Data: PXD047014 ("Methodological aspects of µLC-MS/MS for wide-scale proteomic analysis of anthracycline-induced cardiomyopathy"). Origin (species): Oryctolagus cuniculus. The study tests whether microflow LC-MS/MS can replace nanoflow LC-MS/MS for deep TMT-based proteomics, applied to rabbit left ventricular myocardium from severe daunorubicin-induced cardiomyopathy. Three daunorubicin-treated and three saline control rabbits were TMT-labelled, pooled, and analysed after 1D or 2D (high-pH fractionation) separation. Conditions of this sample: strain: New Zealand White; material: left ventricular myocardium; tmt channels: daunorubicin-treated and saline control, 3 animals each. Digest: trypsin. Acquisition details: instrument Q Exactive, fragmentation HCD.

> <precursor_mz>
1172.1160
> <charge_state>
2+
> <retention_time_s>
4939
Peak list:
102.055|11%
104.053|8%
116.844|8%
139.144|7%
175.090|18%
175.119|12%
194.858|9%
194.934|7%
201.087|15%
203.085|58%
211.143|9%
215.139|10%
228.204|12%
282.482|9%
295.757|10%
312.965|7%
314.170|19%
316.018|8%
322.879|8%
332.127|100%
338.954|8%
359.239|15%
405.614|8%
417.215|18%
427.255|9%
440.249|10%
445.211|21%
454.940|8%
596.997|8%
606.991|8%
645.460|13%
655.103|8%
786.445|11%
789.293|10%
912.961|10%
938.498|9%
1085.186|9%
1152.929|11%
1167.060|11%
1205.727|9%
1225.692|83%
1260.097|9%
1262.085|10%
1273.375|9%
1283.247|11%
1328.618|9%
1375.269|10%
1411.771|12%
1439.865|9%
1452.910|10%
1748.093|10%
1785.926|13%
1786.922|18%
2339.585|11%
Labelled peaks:
175.12 y1 +R
359.24 y3 +AL
786.45 y7
1225.69 y11
1411.77 y13 +SV
1785.93 y17
203.09 b2 +MA
332.13 b3 +E
445.21 b4 +I
175.09 a2
417.22 a4
201.09 internal AE
211.14 internal PL
215.14 internal LT
314.17 internal AEI
427.26 internal AEIL
440.25 internal PLTQ
102.06 immonium E
104.05 immonium M
1786.92 y17 isotope
Sequences that fit:
- MAEILSGTESVPLTQVAQEALR (prob. 0.90)
PTMs: none
Elemental formula: C100H171N27O35S
Calculated mass: 2342.2152 Da
Mass error: +1.0 ppm
Share of listed intensity explained: 60%
Cleavages seen: 9 of 21
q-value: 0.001
Measured neutral mass: 2342.217 Da
Residues whose order the peaks leave open: M1-A2, S6-E9, S10-V11, P12-Q15, V16-E19, A20-L21